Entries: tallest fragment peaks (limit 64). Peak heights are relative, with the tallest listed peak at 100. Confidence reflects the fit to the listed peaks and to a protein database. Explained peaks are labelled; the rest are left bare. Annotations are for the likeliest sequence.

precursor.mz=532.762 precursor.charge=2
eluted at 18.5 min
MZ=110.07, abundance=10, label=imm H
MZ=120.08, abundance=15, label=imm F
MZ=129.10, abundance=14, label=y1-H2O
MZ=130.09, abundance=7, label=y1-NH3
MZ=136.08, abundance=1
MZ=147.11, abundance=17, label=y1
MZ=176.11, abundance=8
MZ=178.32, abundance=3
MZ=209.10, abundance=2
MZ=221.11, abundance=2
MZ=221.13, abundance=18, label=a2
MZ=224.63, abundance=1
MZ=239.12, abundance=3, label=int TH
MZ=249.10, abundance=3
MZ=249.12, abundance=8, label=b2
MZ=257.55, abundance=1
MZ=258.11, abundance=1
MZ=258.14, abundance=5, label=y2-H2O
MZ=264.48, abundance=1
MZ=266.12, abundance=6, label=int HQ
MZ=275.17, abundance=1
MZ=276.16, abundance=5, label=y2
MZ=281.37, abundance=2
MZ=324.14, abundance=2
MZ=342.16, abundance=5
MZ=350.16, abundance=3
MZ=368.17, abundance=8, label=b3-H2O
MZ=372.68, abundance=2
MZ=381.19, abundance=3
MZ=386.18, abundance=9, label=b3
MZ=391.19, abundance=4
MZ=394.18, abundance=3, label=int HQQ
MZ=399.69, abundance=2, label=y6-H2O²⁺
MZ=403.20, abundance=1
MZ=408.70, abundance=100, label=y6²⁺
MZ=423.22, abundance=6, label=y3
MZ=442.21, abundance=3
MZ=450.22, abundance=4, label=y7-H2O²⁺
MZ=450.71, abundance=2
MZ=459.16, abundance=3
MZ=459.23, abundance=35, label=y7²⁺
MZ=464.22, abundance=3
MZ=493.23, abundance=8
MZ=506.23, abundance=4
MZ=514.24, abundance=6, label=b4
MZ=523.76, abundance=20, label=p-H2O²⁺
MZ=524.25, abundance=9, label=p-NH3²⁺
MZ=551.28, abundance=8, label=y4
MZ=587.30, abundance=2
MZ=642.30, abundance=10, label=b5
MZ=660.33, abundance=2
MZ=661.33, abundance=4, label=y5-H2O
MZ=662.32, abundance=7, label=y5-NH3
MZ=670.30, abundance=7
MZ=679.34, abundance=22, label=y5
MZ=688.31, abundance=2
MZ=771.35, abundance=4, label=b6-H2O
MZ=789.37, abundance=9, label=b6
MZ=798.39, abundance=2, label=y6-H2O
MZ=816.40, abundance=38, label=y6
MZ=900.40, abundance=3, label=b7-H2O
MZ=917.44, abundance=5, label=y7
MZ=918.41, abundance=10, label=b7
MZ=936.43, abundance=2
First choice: FTHQQFEK
Confidence: 0.99
PTMs: none
Calculated monoisotopic mass: 1063.5087 Da
Explained intensity: 84%

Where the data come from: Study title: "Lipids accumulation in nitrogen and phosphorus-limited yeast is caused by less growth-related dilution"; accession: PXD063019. Species listed for the study: Yarrowia lipolytica and Rhodotorula toruloides. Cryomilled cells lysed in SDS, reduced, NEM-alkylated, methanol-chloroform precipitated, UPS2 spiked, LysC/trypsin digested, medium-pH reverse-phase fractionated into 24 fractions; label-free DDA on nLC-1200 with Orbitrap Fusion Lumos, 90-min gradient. Sample conditions: strain: IFO0880; material: cells; method: label-free data-dependent acquisition, Orbitrap Fusion Lumos. The enzyme used for digestion was trypsin. Fragmentation type: HCD.